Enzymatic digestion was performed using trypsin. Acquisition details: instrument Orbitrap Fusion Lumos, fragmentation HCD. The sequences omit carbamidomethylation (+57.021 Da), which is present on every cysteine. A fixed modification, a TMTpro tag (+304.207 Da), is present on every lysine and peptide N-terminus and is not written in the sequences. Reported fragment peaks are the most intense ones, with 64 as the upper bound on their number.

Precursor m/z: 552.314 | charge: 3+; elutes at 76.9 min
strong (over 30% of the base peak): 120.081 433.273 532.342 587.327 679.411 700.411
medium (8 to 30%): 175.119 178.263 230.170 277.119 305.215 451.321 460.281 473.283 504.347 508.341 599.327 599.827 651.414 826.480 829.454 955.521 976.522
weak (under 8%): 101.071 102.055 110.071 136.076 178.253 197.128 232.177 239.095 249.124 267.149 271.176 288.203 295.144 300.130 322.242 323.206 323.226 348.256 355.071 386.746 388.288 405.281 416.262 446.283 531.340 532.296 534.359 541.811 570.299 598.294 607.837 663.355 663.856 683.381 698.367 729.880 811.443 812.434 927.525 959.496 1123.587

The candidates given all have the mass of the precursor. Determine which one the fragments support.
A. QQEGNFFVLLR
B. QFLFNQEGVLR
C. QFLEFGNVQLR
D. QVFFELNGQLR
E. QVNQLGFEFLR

D, namely QVFFELNGQLR. Match counts for b and y ions: 3 for A, 3 for B, 4 for C, 14 for D and 5 for E.

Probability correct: 99%
Fragment assignments:
- Q immonium, 101.07
- E immonium, 102.06
- F immonium, 120.08
- y1, 175.12
- FE-CO internal, 249.12
- FF-CO internal, 267.15
- y2-NH3, 271.18
- FE internal, 277.12
- y2, 288.20
- FF internal, 295.14
- NGQ internal, 300.13
- intact tag, 305.22
- a1, 405.28
- y3, 416.26
- b1, 433.27
- y4, 473.28
- a2, 504.35
- b2, 532.34
- y5-NH3, 570.30
- y5, 587.33
- a3, 651.41
- b3, 679.41
- y6-NH3, 683.38
- y6, 700.41
- y7-H2O, 811.44
- y7-NH3, 812.43
- b4, 826.48
- y7, 829.45
- a5, 927.53
- b5, 955.52
- y8-NH3, 959.50
- y8, 976.52
- y9, 1123.59